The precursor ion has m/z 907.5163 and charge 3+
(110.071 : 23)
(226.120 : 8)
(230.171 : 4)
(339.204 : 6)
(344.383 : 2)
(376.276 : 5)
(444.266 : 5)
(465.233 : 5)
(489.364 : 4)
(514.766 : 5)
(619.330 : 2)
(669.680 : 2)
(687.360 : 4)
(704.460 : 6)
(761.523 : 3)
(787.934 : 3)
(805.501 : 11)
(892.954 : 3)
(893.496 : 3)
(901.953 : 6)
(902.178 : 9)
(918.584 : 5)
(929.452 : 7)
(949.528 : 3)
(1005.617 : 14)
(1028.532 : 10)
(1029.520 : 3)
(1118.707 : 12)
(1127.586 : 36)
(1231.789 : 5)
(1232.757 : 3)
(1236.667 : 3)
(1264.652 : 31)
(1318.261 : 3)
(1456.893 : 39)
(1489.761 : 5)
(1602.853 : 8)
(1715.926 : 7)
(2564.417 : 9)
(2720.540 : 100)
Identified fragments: 376.276 is y1 +K(tmt), 489.364 is y2 +L, 704.460 is y4 +SQ, 805.501 is y5 +T, 918.584 is y6 +L, 1005.617 is y7 +S, 1118.707 is y8 +L, 1231.789 is y9 +L, 1456.893 is y11 +PQ, 444.266 is b2 +(tmt)-VD, 687.360 is b4 +QD, 929.452 is b6 +QN, 1028.532 is b7 +V, 1127.586 is b8 +V, 1264.652 is b9 +H, 1489.761 is b11 +PQ, 1602.853 is b12 +L, 1715.926 is b13 +L, 949.528 is b15-H2O^2, 2720.540 is precursor, 226.120 is int PQ, 339.204 is int PQL, 110.071 is immonium H, 230.171 is whole tag
Suggested sequence: (tmt)-VDQDQNVVHPQLLSLTSQLK(tmt)
Confidence: 99%
Formula: C114[13C]8H204N30[15N]2O37
Theoretical neutral mass: 2719.5274 Da
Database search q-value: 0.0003
Protein match: Solute carrier family 12 member 5 (Slc12a5, Q91V14)
Protein positions: 703-722
Taxon: Mus musculus

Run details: The sample was obtained from Mus musculus. Sample details: material: brain myelin; mixed conditions: wild type and FA2H knockout at 6, 13 and 17 months. Cleavage enzyme: trypsin. Spectra were acquired on LTQ Orbitrap Velos. Fragment peaks have been charge-reduced to 1+ wherever their charge could be determined.